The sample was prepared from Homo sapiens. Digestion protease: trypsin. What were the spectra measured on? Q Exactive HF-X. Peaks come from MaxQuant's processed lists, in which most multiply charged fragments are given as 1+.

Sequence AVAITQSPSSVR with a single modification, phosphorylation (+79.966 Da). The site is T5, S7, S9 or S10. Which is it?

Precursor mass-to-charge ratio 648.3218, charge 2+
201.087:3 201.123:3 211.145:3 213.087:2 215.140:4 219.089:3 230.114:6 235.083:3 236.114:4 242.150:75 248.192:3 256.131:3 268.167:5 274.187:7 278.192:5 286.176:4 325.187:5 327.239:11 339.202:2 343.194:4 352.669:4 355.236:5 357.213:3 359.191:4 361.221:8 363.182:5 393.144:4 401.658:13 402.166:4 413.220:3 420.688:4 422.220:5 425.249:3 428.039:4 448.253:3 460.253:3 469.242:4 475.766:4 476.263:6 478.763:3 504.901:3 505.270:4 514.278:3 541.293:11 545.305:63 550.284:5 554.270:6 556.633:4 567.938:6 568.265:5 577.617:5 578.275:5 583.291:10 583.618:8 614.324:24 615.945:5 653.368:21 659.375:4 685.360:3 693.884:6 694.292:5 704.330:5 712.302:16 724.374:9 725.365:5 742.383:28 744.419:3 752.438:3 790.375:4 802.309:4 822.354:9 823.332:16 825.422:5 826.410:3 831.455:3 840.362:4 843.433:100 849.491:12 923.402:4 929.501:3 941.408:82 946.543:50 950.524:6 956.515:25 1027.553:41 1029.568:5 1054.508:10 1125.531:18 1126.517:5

Putting the modification on S7 matches y7^2+ at 420.688, y6 at 712.302 and y7 at 840.362; putting it on T5 does not. Ion(s) y4 at 448.253 and y5 at 545.305: match for S7, no match for S9. When tested against y3 at 361.221, y4 at 448.253 and y5 at 545.305, the placement at S7 holds and the placement at S10 does not. S7 is the modified position, so the peptide reads AVAITQS[Phospho]PSSVR.

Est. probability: 99%
Peak labels:
215.140  IT internal
230.114  TQ internal
242.150  b3
268.167  AIT-H2O internal
274.187  y2
286.176  AIT internal
327.239  a4
355.236  b4
361.221  y3
420.688  y7^2+
422.220  y8-H3PO4^2+
448.253  y4
478.763  y9-H3PO4^2+
514.278  y10-H3PO4^2+
545.305  y5
554.270  y10-H2O^2+
614.324  y6-H3PO4
653.368  b7-H3PO4
694.292  y6-H2O
712.302  y6
742.383  y7-H3PO4
822.354  y7-H2O
823.332  y7-NH3
840.362  y7
843.433  y8-H3PO4
923.402  y8-H2O
941.408  y8
956.515  y9-H3PO4
1027.553  y10-H3PO4
1054.508  y9
1125.531  y10